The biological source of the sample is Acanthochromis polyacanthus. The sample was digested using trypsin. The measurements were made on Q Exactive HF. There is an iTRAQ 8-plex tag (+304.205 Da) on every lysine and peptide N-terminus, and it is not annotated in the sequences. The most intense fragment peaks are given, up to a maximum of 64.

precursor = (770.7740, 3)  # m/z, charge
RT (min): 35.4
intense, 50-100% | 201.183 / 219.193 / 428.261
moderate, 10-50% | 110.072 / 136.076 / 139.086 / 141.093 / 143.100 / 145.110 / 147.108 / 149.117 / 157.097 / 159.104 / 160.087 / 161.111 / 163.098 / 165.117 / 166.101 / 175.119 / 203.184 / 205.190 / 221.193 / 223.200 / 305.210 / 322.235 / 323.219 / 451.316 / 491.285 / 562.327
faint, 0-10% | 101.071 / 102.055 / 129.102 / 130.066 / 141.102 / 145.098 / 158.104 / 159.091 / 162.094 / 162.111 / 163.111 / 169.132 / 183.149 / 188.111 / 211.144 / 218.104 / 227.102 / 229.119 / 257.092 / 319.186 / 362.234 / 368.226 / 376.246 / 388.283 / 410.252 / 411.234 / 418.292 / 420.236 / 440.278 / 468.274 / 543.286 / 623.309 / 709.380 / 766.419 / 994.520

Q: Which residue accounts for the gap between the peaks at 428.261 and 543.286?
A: Observed 115.025, residue mass 115.027, matched to aspartate (D).

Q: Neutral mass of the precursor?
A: 2309.300 Da = 3 × (m/z − 1.00728).

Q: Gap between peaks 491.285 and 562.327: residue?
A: gap=71.042; residue=alanine (A); residue mass=71.037

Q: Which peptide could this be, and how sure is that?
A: WAFGIDEVLKDPVGR - secure

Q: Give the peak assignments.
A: 102.06 is imm(E); 159.09 is imm(W); 175.12 is y1; 305.21 is tag ion; 410.25 is y4-H2O; 411.23 is y4-NH3; 428.26 is y4; 491.29 is b1; 543.29 is y5; 562.33 is b2; 766.42 is b4; 994.52 is b6

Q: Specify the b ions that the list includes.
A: b1, b2, b4 and b6.

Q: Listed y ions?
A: y1, y4 and y5.